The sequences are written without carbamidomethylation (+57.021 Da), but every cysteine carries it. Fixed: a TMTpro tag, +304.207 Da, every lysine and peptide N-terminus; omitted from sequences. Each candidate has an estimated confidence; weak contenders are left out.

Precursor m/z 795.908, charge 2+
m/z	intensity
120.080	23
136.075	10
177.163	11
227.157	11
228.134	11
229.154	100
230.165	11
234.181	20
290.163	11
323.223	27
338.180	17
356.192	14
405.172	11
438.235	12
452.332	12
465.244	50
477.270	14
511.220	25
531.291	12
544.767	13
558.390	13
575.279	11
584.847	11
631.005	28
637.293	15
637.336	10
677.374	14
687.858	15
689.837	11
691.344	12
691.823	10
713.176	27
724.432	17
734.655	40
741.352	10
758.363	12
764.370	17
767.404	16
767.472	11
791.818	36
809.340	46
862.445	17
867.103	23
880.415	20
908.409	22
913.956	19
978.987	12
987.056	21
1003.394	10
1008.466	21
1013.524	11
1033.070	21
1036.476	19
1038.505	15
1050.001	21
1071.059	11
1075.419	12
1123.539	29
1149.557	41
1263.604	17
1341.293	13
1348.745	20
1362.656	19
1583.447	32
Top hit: GDCDGVQINVPI
Estimated probability: 0.99
Molecular formula: C61[13C]7H112N16[15N]2O23S
Share of listed intensity explained: 26%
Bonds covered: 8 of 11
Protein: Integrin beta-2 (ITGB2, P05107)
Organism: Homo sapiens
Neutral mass: 1589.801 Da
Cleavage: one end was not made by the enzyme
Order not fixed by the main ion series: G1-D2, D4-G5, P11-I12
Annotated peaks:
120.080	23	unassigned
136.075	10	unassigned
177.163	11	unassigned
227.157	11	unassigned
228.134	11	unassigned
229.154	100	y2+
230.165	11	unassigned
234.181	20	unassigned
290.163	11	unassigned
323.223	27	unassigned
338.180	17	unassigned
356.192	14	QIN internal
405.172	11	unassigned
438.235	12	unassigned
452.332	12	unassigned
465.244	50	unassigned
477.270	14	b2+
511.220	25	unassigned
531.291	12	unassigned
544.767	13	unassigned
558.390	13	unassigned
575.279	11	unassigned
584.847	11	unassigned
631.005	28	unassigned
637.293	15	b3+
637.336	10	unassigned
677.374	14	unassigned
687.858	15	unassigned
689.837	11	unassigned
691.344	12	unassigned
691.823	10	unassigned
713.176	27	unassigned
724.432	17	unassigned
734.655	40	unassigned
741.352	10	unassigned
758.363	12	unassigned
764.370	17	unassigned
767.404	16	unassigned
767.472	11	unassigned
791.818	36	unassigned
809.340	46	b5+
862.445	17	unassigned
867.103	23	unassigned
880.415	20	a6+
908.409	22	b6+
913.956	19	unassigned
978.987	12	unassigned
987.056	21	unassigned
1003.394	10	unassigned
1008.466	21	unassigned
1013.524	11	unassigned
1033.070	21	unassigned
1036.476	19	b7+
1038.505	15	unassigned
1050.001	21	unassigned
1071.059	11	unassigned
1075.419	12	unassigned
1123.539	29	unassigned
1149.557	41	b8+
1263.604	17	b9+
1341.293	13	unassigned
1348.745	20	unassigned
1362.656	19	b10+
1583.447	32	unassigned

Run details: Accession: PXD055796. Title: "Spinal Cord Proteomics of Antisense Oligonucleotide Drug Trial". The specimen is from Homo sapiens. Conditions of this sample: run type: fraction series; material: spinal cord tissue; extract: high-pH reversed-phase peptide fraction; fraction: 56. The digest was prepared with trypsin. The mass spectrometer used was Orbitrap Astral, with HCD as the fragmentation method.